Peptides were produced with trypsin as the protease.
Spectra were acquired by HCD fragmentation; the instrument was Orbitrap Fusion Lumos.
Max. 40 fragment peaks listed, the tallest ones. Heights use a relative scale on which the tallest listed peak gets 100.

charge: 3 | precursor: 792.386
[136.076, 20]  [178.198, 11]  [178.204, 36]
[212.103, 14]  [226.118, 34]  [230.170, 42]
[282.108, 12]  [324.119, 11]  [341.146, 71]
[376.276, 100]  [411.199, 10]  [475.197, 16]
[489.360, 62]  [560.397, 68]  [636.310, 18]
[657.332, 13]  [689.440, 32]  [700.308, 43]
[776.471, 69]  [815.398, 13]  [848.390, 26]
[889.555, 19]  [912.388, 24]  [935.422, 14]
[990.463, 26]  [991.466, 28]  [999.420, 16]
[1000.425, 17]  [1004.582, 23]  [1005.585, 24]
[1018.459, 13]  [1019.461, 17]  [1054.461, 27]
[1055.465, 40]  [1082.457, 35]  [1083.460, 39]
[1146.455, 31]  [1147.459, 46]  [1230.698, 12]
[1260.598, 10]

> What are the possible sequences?
(+42.01)-M(+15.99)ERPQPDSM(+15.99)PQDLSEALK(+229.16) (confidence 0.99)

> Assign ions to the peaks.
226.118 (internal-PQ); 230.170 (cleaved tag); 341.146 (internal-QPD); 376.276 (y1+); 411.199 (b3-CH4SO+); 475.197 (b3+); 489.360 (y2+); 560.397 (y3+); 636.310 (b5-CH4SO+); 689.440 (y4+); 700.308 (b5+); 776.471 (y5+); 848.390 (b7-CH4SO+); 889.555 (y6+); 912.388 (b7+); 935.422 (b8-CH4SO+); 999.420 (b8+); 1000.425 (b8+ isotope); 1004.582 (y7+); 1005.585 (y7+ isotope); 1082.457 (b9-CH4SO+); 1083.460 (b9-CH4SO+ isotope); 1146.455 (b9+)

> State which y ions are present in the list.
y1, y2, y3, y4, y5, y6 and y7.

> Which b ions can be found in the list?
b3, b5, b7, b8 and b9.

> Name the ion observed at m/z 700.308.
The ion b5+ accounts for m/z 700.308: the first 5 residues (MERPQ), charge 1+.

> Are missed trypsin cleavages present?
Missed sites: 0.